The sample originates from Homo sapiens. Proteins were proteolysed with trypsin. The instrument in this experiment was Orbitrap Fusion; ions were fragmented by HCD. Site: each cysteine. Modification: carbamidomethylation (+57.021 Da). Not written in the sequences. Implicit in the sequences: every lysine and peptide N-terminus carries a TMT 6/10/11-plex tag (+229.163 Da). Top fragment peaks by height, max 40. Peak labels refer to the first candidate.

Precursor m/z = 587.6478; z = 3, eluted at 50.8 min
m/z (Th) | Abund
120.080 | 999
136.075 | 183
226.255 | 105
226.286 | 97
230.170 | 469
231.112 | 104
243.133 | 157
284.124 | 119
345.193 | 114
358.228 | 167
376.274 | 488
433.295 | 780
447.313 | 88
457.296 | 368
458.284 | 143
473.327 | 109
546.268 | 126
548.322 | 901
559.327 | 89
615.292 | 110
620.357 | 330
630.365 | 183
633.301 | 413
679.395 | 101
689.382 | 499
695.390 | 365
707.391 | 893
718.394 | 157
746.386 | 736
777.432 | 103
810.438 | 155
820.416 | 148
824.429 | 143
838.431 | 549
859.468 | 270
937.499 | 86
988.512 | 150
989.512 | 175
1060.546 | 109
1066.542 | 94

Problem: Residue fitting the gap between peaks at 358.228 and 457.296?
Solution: The residue matching the gap of 99.068 is valine (V), residue mass 99.068.

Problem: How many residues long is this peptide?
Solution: Its length is 12 residues.

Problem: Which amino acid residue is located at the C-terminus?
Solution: The residue is lysine (K).

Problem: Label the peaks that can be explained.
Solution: y_1 (376.274); y_2 (433.295); y_3 (548.322); y_4 (695.390); y_5 (824.429); b_2 (358.228); b_3 (457.296); b_4 (620.357); b_5 (707.391); b_6 (838.431); b_7 (937.499); b_8 (1066.542); b_5-H2O (689.382); b_6-H2O (820.416); a_5 (679.395); a_6 (810.438); imm F (120.080); imm Y (136.075); whole tag (230.170)

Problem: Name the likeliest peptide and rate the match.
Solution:
  GAVYSMVEFN[Deamidated]GK, 99%

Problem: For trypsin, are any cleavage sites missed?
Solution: No.